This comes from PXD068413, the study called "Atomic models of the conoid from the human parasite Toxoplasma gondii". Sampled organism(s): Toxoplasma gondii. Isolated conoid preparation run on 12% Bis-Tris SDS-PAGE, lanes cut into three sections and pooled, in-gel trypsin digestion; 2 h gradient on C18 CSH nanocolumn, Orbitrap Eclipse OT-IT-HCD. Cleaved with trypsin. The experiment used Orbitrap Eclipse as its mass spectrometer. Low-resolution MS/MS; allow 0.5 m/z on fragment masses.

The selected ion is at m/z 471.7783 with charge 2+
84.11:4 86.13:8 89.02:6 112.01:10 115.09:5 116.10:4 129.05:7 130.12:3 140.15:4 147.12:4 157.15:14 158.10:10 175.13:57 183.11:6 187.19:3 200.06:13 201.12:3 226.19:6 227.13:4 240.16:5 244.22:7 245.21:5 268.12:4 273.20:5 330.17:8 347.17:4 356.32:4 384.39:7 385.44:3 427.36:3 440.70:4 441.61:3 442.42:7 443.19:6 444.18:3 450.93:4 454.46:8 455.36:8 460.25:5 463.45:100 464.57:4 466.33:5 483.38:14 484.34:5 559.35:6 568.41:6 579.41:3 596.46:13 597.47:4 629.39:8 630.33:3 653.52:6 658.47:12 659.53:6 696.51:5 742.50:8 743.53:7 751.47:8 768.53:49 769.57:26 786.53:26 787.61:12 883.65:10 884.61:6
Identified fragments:
175.13,y_1+ +R
347.17,y_3+ +GD
460.25,y_4+ +L
559.35,y_5+ +V
658.47,y_6+ +V
786.53,y_7+ +Q
384.39,b_3+ +RQV
483.38,b_4+ +V
596.46,b_5+ +L
653.52,b_6+ +G
768.53,b_7+ +D
157.15,y_1-H2O+
273.20,y_2-NH3+
330.17,y_3-NH3+
268.12,b_2-NH3+
466.33,b_4-NH3+
579.41,b_5-NH3+
751.47,b_7-NH3+
356.32,a_3+
455.36,a_4+
86.13,imm L/I
484.34,b_4+ isotope
597.47,b_5+ isotope
659.53,y_6+ isotope
769.57,b_7+ isotope
787.61,y_7+ isotope
Possible sequences:
- RQVVLGDR (99%)
Share of listed intensity explained: 51% | Taxon: Toxoplasma gondii | Precursor neutral mass: 941.542 Da | Order taken from the database: none